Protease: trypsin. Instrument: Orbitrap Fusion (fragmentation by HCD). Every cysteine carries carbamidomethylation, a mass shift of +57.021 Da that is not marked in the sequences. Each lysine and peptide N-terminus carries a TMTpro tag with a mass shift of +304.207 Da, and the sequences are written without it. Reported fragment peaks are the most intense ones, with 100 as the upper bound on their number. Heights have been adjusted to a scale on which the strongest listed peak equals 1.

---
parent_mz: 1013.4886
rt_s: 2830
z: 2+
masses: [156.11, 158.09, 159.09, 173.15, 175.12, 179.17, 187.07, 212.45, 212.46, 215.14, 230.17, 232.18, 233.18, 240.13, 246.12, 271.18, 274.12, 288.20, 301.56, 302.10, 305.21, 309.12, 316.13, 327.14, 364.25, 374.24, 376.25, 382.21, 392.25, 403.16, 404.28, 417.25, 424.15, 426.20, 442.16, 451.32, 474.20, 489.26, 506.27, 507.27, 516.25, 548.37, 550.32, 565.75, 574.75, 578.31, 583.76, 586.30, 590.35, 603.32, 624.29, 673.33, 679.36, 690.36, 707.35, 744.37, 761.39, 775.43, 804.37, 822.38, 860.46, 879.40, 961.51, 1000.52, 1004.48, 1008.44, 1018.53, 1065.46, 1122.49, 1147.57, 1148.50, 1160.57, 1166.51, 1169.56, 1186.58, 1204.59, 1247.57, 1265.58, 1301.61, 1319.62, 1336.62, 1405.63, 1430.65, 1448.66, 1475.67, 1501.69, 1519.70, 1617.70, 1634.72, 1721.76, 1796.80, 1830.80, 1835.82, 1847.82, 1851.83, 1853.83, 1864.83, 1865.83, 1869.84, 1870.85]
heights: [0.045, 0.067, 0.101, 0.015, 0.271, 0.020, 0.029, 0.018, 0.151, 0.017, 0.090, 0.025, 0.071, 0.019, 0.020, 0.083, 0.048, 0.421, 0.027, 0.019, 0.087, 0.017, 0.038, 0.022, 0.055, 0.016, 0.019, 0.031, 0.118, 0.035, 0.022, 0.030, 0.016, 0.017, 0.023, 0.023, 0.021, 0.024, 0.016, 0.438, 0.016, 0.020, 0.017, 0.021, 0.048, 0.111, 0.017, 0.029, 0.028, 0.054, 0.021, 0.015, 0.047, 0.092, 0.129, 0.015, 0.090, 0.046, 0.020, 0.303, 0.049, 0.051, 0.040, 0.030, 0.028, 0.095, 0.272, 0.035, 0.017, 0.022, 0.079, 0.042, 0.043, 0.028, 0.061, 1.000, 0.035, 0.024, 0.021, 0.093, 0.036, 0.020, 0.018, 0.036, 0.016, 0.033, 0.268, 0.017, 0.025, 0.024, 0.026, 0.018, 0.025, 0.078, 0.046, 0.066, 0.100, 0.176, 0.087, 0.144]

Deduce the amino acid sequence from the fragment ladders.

From precursor m/z 1013.4886 and charge 2+, the neutral mass comes to 2024.963 Da.

y-ion series, C-terminus onward, starting at 19.018 (water plus a proton):
y1 175.12: +156.10 = R
y2 288.20: +113.08 = L/I
y3 417.25: +129.05 = E
y4 603.32: +186.07 = W
y5 690.36: +87.04 = S
y6 761.39: +71.03 = A
y7 860.46: +99.07 = V
y8 961.51: +101.05 = T
y9 1018.53: +57.02 = G
y10 1147.57: +129.04 = E
y11 1204.59: +57.02 = G
y12 1319.62: +115.03 = D
y13 1448.66: +129.04 = E
y14 1519.70: +71.04 = A
y15 1634.72: +115.02 = D
End of the y ladder to MH+: 391.25 = S with the terminal +304.21

b series, read from the N-terminus, beginning at a proton (1.007):
b1 392.25: +391.24 = S with the terminal +304.21
b2 507.27: +115.02 = D
b3 578.31: +71.04 = A
b4 707.35: +129.04 = E
b5 822.38: +115.03 = D
b6 879.40: +57.02 = G
b7 1008.44: +129.04 = E
b8 1065.46: +57.02 = G
b9 1166.51: +101.05 = T
b10 1265.58: +99.07 = V
b11 1336.62: +71.04 = A

Sequence matched: SDAEDGEGTVASWELR (theoretical mass 2024.961 Da). The masses do not tell L from I, so that choice is not read from the ladders.

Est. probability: 99%
Peak assignments:
y11: 1204.59
b2: 507.27
y2: 288.20
b5: 822.38
y9: 1018.53
y1: 175.12
y14: 1519.70
b4: 707.35
b1: 392.25
b3: 578.31
imm. W: 159.09
b7: 1008.44
y12: 1319.62
y5: 690.36
y6: 761.39
whole tag: 305.21
y2-NH3: 271.18
b9-H2O: 1148.50
y1-NH3: 158.09
y11-H2O: 1186.58
a1: 364.25
y4: 603.32
b6: 879.40
y7: 860.46
int(SW): 274.12
a4: 679.36
b9: 1166.51
y8: 961.51
int(WE): 316.13
b11: 1336.62
y13: 1448.66
int(SWE): 403.16
b8: 1065.46
b10-H2O: 1247.57
y14-H2O: 1501.69
y9-H2O: 1000.52
y3: 417.25
y4-NH3: 586.30
int(DA): 187.07
parent-H2O++: 1004.48
y15: 1634.72
b2-H2O: 489.26
b10: 1265.58
y10: 1147.57
int(ASWE): 474.20
y12-H2O: 1301.61
b12-H2O: 1405.63
b5-H2O: 804.37
int(SW-CO): 246.12
int(EDG): 302.10
y13-H2O: 1430.65
a3: 550.32
y15-NH3: 1617.70
int(SWEL): 516.25
y6-NH3: 744.37
y5-NH3: 673.33